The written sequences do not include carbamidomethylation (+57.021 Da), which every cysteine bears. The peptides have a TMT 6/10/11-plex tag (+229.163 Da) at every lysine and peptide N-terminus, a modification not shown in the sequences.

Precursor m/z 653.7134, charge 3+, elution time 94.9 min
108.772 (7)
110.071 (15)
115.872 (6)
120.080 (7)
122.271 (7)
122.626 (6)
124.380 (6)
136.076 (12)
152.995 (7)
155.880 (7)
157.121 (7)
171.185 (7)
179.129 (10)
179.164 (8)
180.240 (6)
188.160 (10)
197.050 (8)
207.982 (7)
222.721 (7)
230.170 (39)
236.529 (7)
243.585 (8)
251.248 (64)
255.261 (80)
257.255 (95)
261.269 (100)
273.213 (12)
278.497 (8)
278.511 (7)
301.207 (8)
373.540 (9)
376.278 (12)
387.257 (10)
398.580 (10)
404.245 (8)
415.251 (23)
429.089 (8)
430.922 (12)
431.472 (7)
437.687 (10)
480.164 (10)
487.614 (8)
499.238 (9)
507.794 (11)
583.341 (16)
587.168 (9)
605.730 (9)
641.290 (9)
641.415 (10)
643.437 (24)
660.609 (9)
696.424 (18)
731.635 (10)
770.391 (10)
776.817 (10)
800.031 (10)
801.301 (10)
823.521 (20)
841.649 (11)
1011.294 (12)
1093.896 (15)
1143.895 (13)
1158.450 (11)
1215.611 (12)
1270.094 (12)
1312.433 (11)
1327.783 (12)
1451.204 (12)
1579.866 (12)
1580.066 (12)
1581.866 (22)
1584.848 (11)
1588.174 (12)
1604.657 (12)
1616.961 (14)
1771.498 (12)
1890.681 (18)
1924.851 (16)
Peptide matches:
1) ANPALGYRPM[Oxidation]PGLK (prob. 0.90)
Mods: oxidation on M10; Elemental formula: C83[13C]8H149N21[15N]2O22S; Error: +0.3 ppm; Intensity explained: 17%; From protein: Sodium/potassium-transporting ATPase subunit beta (MGAL_10B069418, A0A8B6G2E0); Location: 81-94; Neutral mass: 1958.118 Da
Matched peaks: 136.076: immonium Y | 230.170: intact tag | 273.213: a1 | 301.207: b1 | 376.278: y1 | 387.257: a2 | 415.251: b2 | 583.341: b4 | 643.437: y4 | 696.424: b5 | 823.521: y6-CH4SO

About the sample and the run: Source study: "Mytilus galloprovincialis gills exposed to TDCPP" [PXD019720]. Organism of origin: Mytilus galloprovincialis. Experimental condition: run type: fraction series; material: gills; mixed conditions: control, solvent control (acetone) and TDCPP 10 µg/L at 7 and 28 days; extract: high pH reversed-phase peptide fraction; fraction: fraction 8. Enzyme used for proteolysis: trypsin. Instrument | LTQ Orbitrap Elite.